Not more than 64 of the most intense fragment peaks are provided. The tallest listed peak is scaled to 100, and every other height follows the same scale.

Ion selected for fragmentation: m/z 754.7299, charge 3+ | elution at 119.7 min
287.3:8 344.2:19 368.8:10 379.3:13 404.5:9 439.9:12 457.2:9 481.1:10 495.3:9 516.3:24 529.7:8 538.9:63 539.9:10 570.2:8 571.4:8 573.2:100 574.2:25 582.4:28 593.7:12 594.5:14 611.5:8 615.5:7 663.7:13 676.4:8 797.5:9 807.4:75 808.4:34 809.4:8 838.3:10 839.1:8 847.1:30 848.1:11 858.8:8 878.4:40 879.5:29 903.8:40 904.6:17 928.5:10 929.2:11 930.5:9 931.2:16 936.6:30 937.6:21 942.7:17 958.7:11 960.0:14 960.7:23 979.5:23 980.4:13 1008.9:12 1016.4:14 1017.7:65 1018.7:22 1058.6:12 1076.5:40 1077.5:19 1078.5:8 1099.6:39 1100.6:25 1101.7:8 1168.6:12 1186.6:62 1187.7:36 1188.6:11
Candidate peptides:
#1 DLDLLRPIYSPTAAYGHFGR (99%)
Chemical formula: C104H156N28O29 | Theoretical neutral mass: 2261.1593 Da | Mass error: +3.8 ppm | Share of listed intensity explained: 73% | From protein: S-adenosylmethionine synthase (metK, Q6MPK2) | Taxon: Bdellovibrio bacteriovorus | Observed mass: 2261.168 Da
Interpreted peaks: 287.3 y5^2+, 344.2 b3, 368.8 y6^2+, 379.3 y3, 439.9 y8^2+, 457.2 b4, 516.3 y4, 529.7 y10-H2O^2+, 538.9 y10^2+, 570.2 b5, 573.2 y5, 574.2 y5 13C, 582.4 y11^2+, 663.7 y12^2+, 807.4 y7, 808.4 y7 13C, 847.1 y15^2+, 878.4 y8, 903.8 y16^2+, 936.6 b8, 937.6 b8 13C, 942.7 b17^2+, 960.0 y17^2+, 979.5 y9, 980.4 y9 13C, 1017.7 y18^2+, 1076.5 y10, 1077.5 y10 13C, 1099.6 b9, 1100.6 b9 13C, 1168.6 b10-H2O, 1186.6 b10, 1187.7 b10 13C

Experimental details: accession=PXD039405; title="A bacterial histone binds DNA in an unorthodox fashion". The sample: organism: Bdellovibrio bacteriovorus; material: cells; extract: sucrose gradient top fraction (soluble cytosolic proteins); method: LTQ Orbitrap Velos, CID, 120 min stepped gradient. Protein cleavage by trypsin. Frag. method: CID. Fragment m/z values are accurate only to about 0.5.